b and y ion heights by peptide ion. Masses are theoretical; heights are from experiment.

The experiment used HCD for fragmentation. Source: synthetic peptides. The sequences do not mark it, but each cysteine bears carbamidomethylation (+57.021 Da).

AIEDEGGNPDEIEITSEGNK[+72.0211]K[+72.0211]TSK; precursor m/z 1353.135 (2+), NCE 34
m/z: 535.309 i: 87 annotation: y4
m/z: 735.425 i: 33 annotation: y5
m/z: 906.489 i: 94 annotation: y7
m/z: 1035.532 i: 62 annotation: y8
m/z: 1122.564 i: 45 annotation: y9
m/z: 1223.611 i: 100 annotation: y10
m/z: 1336.695 i: 48 annotation: y11

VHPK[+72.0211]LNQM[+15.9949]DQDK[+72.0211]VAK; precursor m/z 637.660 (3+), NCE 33
m/z: 147.113 i: 32 annotation: y1
m/z: 218.150 i: 45 annotation: y2
m/z: 237.135 i: 100 annotation: b2
m/z: 317.218 i: 18 annotation: y3
m/z: 381.219 i: 11 annotation: b6++
m/z: 445.248 i: 12 annotation: b7++
m/z: 517.334 i: 20 annotation: y4
m/z: 518.766 i: 5 annotation: b8++
m/z: 534.303 i: 25 annotation: b4
m/z: 576.279 i: 6 annotation: b9++
m/z: 632.361 i: 29 annotation: y5
m/z: 647.388 i: 21 annotation: b5
m/z: 760.420 i: 22 annotation: y6
m/z: 761.430 i: 26 annotation: b6
m/z: 789.396 i: 9 annotation: y12++
m/z: 875.447 i: 54 annotation: y7
m/z: 889.489 i: 21 annotation: b7
m/z: 1022.482 i: 13 annotation: y8

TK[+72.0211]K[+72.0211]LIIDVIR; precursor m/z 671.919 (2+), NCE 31
m/z: 175.119 i: 78 annotation: y1
m/z: 288.203 i: 9 annotation: y2
m/z: 302.171 i: 53 annotation: b2
m/z: 387.271 i: 12 annotation: y3
m/z: 421.273 i: 1 annotation: b6++
m/z: 421.279 i: 1 annotation: y7++
m/z: 502.287 i: 67 annotation: b3
m/z: 615.371 i: 25 annotation: b4
m/z: 615.382 i: 25 annotation: y5
m/z: 621.395 i: 26 annotation: y9++
m/z: 728.455 i: 57 annotation: b5
m/z: 728.466 i: 57 annotation: y6
m/z: 841.539 i: 55 annotation: b6
m/z: 841.551 i: 55 annotation: y7
m/z: 1041.667 i: 100 annotation: y8

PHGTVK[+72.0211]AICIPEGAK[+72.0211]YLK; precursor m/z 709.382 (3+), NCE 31
m/z: 118.063 i: 1 annotation: b2++
m/z: 147.113 i: 42 annotation: y1
m/z: 235.119 i: 14 annotation: b2
m/z: 260.197 i: 30 annotation: y2
m/z: 346.690 i: 22 annotation: b6++
m/z: 382.208 i: 28 annotation: b7++
m/z: 423.260 i: 6 annotation: y3
m/z: 438.751 i: 5 annotation: b8++
m/z: 440.742 i: 3 annotation: y7++
m/z: 489.269 i: 74 annotation: y8++
m/z: 492.257 i: 11 annotation: b5
m/z: 518.766 i: 2 annotation: b9++
m/z: 545.811 i: 3 annotation: y9++
m/z: 623.376 i: 1 annotation: y4
m/z: 623.834 i: 3 annotation: b11++
m/z: 688.356 i: 5 annotation: b12++
m/z: 692.373 i: 60 annotation: b6
m/z: 717.887 i: 1 annotation: y12++
m/z: 751.435 i: 16 annotation: y6
m/z: 763.410 i: 41 annotation: b7
m/z: 876.494 i: 29 annotation: b8
m/z: 880.477 i: 4 annotation: y7
m/z: 933.975 i: 1 annotation: b16++
m/z: 946.513 i: 4 annotation: y16++
m/z: 977.530 i: 100 annotation: y8
m/z: 1015.043 i: 2 annotation: y17++
m/z: 1090.614 i: 1 annotation: y9
m/z: 1503.762 i: 1 annotation: b14

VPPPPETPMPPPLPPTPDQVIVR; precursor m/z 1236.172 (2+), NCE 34
m/z: 175.119 i: 45 annotation: y1
m/z: 197.128 i: 43 annotation: b2
m/z: 294.181 i: 26 annotation: b3
m/z: 614.398 i: 42 annotation: y5
m/z: 714.914 i: 17 annotation: y13++
m/z: 763.440 i: 36 annotation: y14++
m/z: 1089.585 i: 100 annotation: y20++
m/z: 1121.631 i: 76 annotation: y10
m/z: 1138.111 i: 52 annotation: y21++
m/z: 1186.638 i: 74 annotation: y22++
m/z: 1428.821 i: 27 annotation: y13
m/z: 1525.874 i: 92 annotation: y14
m/z: 1753.967 i: 46 annotation: y16

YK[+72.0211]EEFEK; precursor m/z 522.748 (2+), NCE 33
m/z: 147.113 i: 30 annotation: y1
m/z: 276.155 i: 16 annotation: y2
m/z: 364.187 i: 33 annotation: b2
m/z: 423.224 i: 31 annotation: y3
m/z: 441.216 i: 11 annotation: y6++
m/z: 493.229 i: 14 annotation: b3
m/z: 552.266 i: 22 annotation: y4
m/z: 622.272 i: 10 annotation: b4
m/z: 681.309 i: 100 annotation: y5
m/z: 769.340 i: 3 annotation: b5
m/z: 881.425 i: 85 annotation: y6

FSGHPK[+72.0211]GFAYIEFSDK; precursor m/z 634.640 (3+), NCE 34
m/z: 147.113 i: 32 annotation: y1
m/z: 235.108 i: 16 annotation: b2
m/z: 262.140 i: 38 annotation: y2
m/z: 349.172 i: 60 annotation: y3
m/z: 363.682 i: 2 annotation: b6++
m/z: 369.687 i: 3 annotation: y6++
m/z: 392.193 i: 5 annotation: b7++
m/z: 429.188 i: 30 annotation: b4
m/z: 465.727 i: 4 annotation: b8++
m/z: 496.240 i: 82 annotation: y4
m/z: 501.246 i: 2 annotation: b9++
m/z: 526.241 i: 3 annotation: b5
m/z: 625.283 i: 100 annotation: y5
m/z: 726.357 i: 14 annotation: b6
m/z: 737.367 i: 19 annotation: y12++
m/z: 738.367 i: 88 annotation: y6
m/z: 777.375 i: 3 annotation: b13++
m/z: 783.378 i: 42 annotation: b7
m/z: 877.923 i: 11 annotation: y15++
m/z: 901.430 i: 52 annotation: y7
m/z: 930.447 i: 46 annotation: b8
m/z: 972.467 i: 26 annotation: y8
m/z: 1001.484 i: 71 annotation: b9
m/z: 1119.536 i: 5 annotation: y9
m/z: 1164.547 i: 31 annotation: b10
m/z: 1176.557 i: 14 annotation: y10
m/z: 1277.631 i: 3 annotation: b11
m/z: 1473.726 i: 16 annotation: y12

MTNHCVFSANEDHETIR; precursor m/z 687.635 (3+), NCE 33
m/z: 175.119 i: 69 annotation: y1
m/z: 233.095 i: 10 annotation: b2
m/z: 288.203 i: 12 annotation: y2
m/z: 328.180 i: 47 annotation: y5++
m/z: 347.138 i: 3 annotation: b3
m/z: 372.152 i: 3 annotation: b6++
m/z: 385.693 i: 19 annotation: y6++
m/z: 389.251 i: 65 annotation: y3
m/z: 450.215 i: 8 annotation: y7++
m/z: 484.197 i: 17 annotation: b4
m/z: 507.236 i: 25 annotation: y8++
m/z: 518.293 i: 56 annotation: y4
m/z: 542.755 i: 15 annotation: y9++
m/z: 586.271 i: 21 annotation: y10++
m/z: 644.228 i: 36 annotation: b5
m/z: 655.352 i: 100 annotation: y5
m/z: 659.805 i: 37 annotation: y11++
m/z: 709.339 i: 15 annotation: y12++
m/z: 743.296 i: 33 annotation: b6
m/z: 770.379 i: 62 annotation: y6
m/z: 789.354 i: 34 annotation: y13++
m/z: 857.884 i: 23 annotation: y14++
m/z: 887.351 i: 6 annotation: b15++
m/z: 890.365 i: 20 annotation: b7
m/z: 899.422 i: 52 annotation: y7
m/z: 977.397 i: 10 annotation: b8
m/z: 1013.465 i: 53 annotation: y8
m/z: 1048.434 i: 8 annotation: b9
m/z: 1084.502 i: 29 annotation: y9
m/z: 1162.477 i: 9 annotation: b10
m/z: 1171.534 i: 38 annotation: y10
m/z: 1291.519 i: 4 annotation: b11
m/z: 1318.602 i: 37 annotation: y11
m/z: 1406.546 i: 9 annotation: b12
m/z: 1417.671 i: 12 annotation: y12
m/z: 1577.701 i: 5 annotation: y13

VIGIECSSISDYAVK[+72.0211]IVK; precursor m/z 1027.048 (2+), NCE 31
m/z: 147.113 i: 20 annotation: y1
m/z: 213.160 i: 21 annotation: b2
m/z: 246.181 i: 5 annotation: y2
m/z: 270.181 i: 100 annotation: b3
m/z: 359.265 i: 16 annotation: y3
m/z: 383.265 i: 24 annotation: b4
m/z: 559.381 i: 13 annotation: y4
m/z: 658.450 i: 20 annotation: y5
m/z: 729.487 i: 4 annotation: y6
m/z: 892.550 i: 9 annotation: y7
m/z: 953.995 i: 1 annotation: b17++
m/z: 959.487 i: 2 annotation: b9
m/z: 1007.577 i: 20 annotation: y8
m/z: 1094.609 i: 47 annotation: y9
m/z: 1207.693 i: 37 annotation: y10
m/z: 1294.725 i: 13 annotation: y11
m/z: 1381.757 i: 33 annotation: y12

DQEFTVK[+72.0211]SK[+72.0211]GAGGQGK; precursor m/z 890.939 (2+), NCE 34
m/z: 147.113 i: 8 annotation: y1
m/z: 204.134 i: 22 annotation: y2
m/z: 244.093 i: 84 annotation: b2
m/z: 332.193 i: 8 annotation: y3
m/z: 373.135 i: 66 annotation: b3
m/z: 389.214 i: 17 annotation: y4
m/z: 446.236 i: 49 annotation: y5
m/z: 517.273 i: 18 annotation: y6
m/z: 520.204 i: 10 annotation: b4
m/z: 531.283 i: 16 annotation: y10++
m/z: 574.294 i: 86 annotation: y7
m/z: 580.817 i: 3 annotation: y11++
m/z: 621.251 i: 7 annotation: b5
m/z: 668.325 i: 3 annotation: b11++
m/z: 720.320 i: 3 annotation: b6
m/z: 774.410 i: 42 annotation: y8
m/z: 861.442 i: 98 annotation: y9
m/z: 920.436 i: 2 annotation: b7
m/z: 1061.559 i: 100 annotation: y10
m/z: 1160.627 i: 43 annotation: y11
m/z: 1261.675 i: 44 annotation: y12
m/z: 1408.743 i: 22 annotation: y13
m/z: 1537.786 i: 6 annotation: y14

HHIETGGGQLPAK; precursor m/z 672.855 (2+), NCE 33
m/z: 147.113 i: 21 annotation: y1
m/z: 218.150 i: 12 annotation: y2
m/z: 275.125 i: 92 annotation: b2
m/z: 315.203 i: 100 annotation: y3
m/z: 388.209 i: 13 annotation: b3
m/z: 428.287 i: 24 annotation: y4
m/z: 459.215 i: 12 annotation: b9++
m/z: 604.325 i: 50 annotation: y12++
m/z: 727.410 i: 10 annotation: y8
m/z: 828.457 i: 22 annotation: y9
m/z: 917.422 i: 35 annotation: b9
m/z: 957.500 i: 34 annotation: y10
m/z: 1030.506 i: 40 annotation: b10
m/z: 1070.584 i: 77 annotation: y11

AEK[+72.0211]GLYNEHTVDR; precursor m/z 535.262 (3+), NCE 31
m/z: 175.119 i: 39 annotation: y1
m/z: 201.087 i: 12 annotation: b2
m/z: 290.146 i: 4 annotation: y2
m/z: 314.164 i: 5 annotation: y5++
m/z: 367.690 i: 1 annotation: b6++
m/z: 378.685 i: 1 annotation: y6++
m/z: 389.214 i: 6 annotation: y3
m/z: 401.203 i: 7 annotation: b3
m/z: 435.707 i: 7 annotation: y7++
m/z: 458.225 i: 1 annotation: b4
m/z: 489.232 i: 1 annotation: b8++
m/z: 490.262 i: 12 annotation: y4
m/z: 517.239 i: 26 annotation: y8++
m/z: 571.309 i: 1 annotation: b5
m/z: 573.781 i: 5 annotation: y9++
m/z: 602.291 i: 29 annotation: y10++
m/z: 627.321 i: 13 annotation: y5
m/z: 702.349 i: 17 annotation: y11++
m/z: 715.333 i: 1 annotation: b12++
m/z: 734.372 i: 100 annotation: b6
m/z: 756.363 i: 5 annotation: y6
m/z: 766.871 i: 1 annotation: y12++
m/z: 848.415 i: 1 annotation: b7
m/z: 870.406 i: 6 annotation: y7
m/z: 1033.470 i: 6 annotation: y8
m/z: 1146.554 i: 1 annotation: y9
m/z: 1203.575 i: 2 annotation: y10

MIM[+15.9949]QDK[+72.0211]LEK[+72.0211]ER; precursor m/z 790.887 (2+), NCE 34
m/z: 175.119 i: 100 annotation: y1
m/z: 245.132 i: 7 annotation: b2
m/z: 304.162 i: 7 annotation: y2
m/z: 392.167 i: 8 annotation: b3
m/z: 504.278 i: 14 annotation: y3
m/z: 633.320 i: 24 annotation: y4
m/z: 668.824 i: 5 annotation: y9++
m/z: 746.404 i: 22 annotation: y5
m/z: 946.520 i: 21 annotation: y6
m/z: 1061.547 i: 18 annotation: y7
m/z: 1189.606 i: 23 annotation: y8
m/z: 1336.641 i: 8 annotation: y9